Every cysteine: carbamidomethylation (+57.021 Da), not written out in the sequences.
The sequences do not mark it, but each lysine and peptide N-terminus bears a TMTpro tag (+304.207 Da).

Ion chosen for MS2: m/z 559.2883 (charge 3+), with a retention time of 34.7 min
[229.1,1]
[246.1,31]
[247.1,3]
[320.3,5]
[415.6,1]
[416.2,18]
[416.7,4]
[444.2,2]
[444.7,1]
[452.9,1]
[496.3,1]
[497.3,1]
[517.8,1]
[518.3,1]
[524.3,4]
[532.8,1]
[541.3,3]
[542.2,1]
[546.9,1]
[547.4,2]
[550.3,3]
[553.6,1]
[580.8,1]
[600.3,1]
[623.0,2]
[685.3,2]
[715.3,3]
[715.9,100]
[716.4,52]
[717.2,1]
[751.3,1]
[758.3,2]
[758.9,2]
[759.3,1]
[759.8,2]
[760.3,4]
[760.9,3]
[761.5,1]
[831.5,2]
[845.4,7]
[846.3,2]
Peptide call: SARPDCPGVADAR - high, 99%
Modified residues: only the fixed ones
Formula: C62[13C]7H115N21[15N]2O23S
Monoisotopic mass: 1674.8432 Da
Precursor mass error: -0.1 ppm
Intensity explained: 76%
Bonds covered: 3 of 12
Order not shown by the fragments: S1-P4, C6-D11, A12-R13
Explained peaks:
y2: 246.1
b5²⁺: 416.2
b11²⁺: 715.9
b4: 716.4
b4+i: 717.2
y8: 845.4
y8+i: 846.3

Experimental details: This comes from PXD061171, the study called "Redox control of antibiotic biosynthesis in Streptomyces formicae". Source organism: Streptomyces formicae. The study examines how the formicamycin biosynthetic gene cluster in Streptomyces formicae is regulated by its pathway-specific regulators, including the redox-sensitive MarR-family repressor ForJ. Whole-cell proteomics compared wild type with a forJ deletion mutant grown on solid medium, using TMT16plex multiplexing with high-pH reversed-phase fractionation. Conditions of this sample: material: whole-cell biomass; medium: SFM agar; time: 5 days growth. Enzyme: trypsin. Instrument and fragmentation method: Orbitrap Eclipse, CID. Fragment masses are of low resolution, good to about 0.5 m/z.